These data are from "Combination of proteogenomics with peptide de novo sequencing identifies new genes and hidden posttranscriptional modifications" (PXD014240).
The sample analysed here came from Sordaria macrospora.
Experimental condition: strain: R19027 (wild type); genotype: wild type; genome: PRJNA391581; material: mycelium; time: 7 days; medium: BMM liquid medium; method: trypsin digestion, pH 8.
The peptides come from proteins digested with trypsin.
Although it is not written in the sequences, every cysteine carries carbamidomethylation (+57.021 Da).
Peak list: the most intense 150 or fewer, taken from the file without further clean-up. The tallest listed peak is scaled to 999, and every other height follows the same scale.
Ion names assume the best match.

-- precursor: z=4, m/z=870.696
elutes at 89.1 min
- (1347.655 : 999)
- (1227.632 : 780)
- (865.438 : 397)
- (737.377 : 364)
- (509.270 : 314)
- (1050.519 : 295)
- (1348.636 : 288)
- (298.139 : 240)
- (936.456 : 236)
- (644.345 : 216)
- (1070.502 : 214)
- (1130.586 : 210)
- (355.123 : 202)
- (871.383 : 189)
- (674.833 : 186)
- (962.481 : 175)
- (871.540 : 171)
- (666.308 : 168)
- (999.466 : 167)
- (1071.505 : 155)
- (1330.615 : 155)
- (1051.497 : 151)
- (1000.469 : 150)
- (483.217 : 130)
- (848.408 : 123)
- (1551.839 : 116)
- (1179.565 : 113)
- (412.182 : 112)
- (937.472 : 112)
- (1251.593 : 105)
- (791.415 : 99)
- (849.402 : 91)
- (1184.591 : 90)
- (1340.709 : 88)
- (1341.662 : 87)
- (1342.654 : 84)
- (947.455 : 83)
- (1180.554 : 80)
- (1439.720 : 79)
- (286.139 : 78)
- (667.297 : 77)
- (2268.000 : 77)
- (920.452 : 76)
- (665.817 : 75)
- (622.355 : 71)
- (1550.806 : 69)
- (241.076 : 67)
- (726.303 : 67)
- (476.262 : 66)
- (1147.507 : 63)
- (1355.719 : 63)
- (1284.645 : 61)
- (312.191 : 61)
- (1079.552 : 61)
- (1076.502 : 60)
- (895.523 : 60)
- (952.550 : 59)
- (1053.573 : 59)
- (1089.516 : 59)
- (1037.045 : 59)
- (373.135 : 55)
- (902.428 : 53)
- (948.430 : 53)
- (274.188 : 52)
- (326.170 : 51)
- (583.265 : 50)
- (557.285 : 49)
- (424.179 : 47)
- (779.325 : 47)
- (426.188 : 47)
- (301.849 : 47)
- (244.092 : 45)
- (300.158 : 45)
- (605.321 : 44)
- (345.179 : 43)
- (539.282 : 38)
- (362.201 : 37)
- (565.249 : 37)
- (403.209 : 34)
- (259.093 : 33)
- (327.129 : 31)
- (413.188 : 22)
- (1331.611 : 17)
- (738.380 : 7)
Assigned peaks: 362.201 is y3 +QSK; 509.270 is y4 +F; 622.355 is y5 +I; 737.377 is y6 +D; 865.438 is y7 +Q; 1050.519 is y9 +NA; 1179.565 is y10 +E; 1347.655 is y12 +PA; 259.093 is b2 +EE; 373.135 is b3 +N; 583.265 is b5 +PI; 345.179 is y3-NH3; 605.321 is y5-NH3; 848.408 is y7-NH3; 1330.615 is y12-NH3; 665.817 is y12-NH3²⁺; 355.123 is b3-H2O; 565.249 is b5-H2O; 666.308 is b6-H2O; 667.297 is b6-NH3; 298.139 is internal PAE; 312.191 is internal PIT; 412.182 is internal PAEN; 483.217 is internal PAENA; 413.188 is internal PAEN M+1; 738.380 is y6 M+1; 1331.611 is y12-NH3 M+1
Top hit: EENPITGETGPGTGLKDLLPLPAENAQDIFQSK 0.90
Modifications: none
Matched intensity: 41%
From protein: Uncharacterized protein (SMACR_09166, A0A8S8ZWZ9)
Protein positions: 19-51
Taxon: Sordaria macrospora
Neutral mass: 3478.755 Da
Order taken from the database: P4-I5, T6-L21, P22-A23, N25-A26, Q31-K33